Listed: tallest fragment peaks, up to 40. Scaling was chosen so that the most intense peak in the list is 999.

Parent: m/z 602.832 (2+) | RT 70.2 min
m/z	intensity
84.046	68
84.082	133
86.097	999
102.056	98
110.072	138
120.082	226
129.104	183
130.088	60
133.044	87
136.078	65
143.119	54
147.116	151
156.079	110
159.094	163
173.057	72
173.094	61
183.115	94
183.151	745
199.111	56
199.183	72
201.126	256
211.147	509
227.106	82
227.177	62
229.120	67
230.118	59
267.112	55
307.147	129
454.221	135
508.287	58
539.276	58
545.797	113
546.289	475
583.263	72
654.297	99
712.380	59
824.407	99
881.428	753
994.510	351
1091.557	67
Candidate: LPIGGLAEFC(+57.02)K - 0.99
Elemental formula: C55H89N13O15S
Theoretical neutral mass: 1203.6322 Da
Matched intensity: 76%
Bond coverage: 9 of 10
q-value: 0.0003
Cleavage: one end was not made by the enzyme
Order taken from the database: G5-L6
Ion assignments:
86.097 Imm-L/I
881.428 y8
183.151 a2
211.147 b2
546.289 y10^2
994.510 y9
120.082 Imm-F
129.104 y1-H2O
147.116 y1
454.221 y3
84.082 Imm-K-NH3
307.147 y2
824.407 y7
654.297 y5
102.056 Imm-E
133.044 Imm-C(cam)
583.263 y4
84.046 Imm-E-H2O
1091.557 y10
130.088 y1-NH3

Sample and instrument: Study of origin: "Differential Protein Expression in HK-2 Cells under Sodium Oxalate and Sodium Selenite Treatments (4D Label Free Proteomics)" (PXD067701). Species sampled: Homo sapiens. Experimental condition: strain: HK-2; material: cells; treatment: sodium oxalate. The digesting enzyme was trypsin. Precursors were fragmented using HCD; instrument: Q Exactive.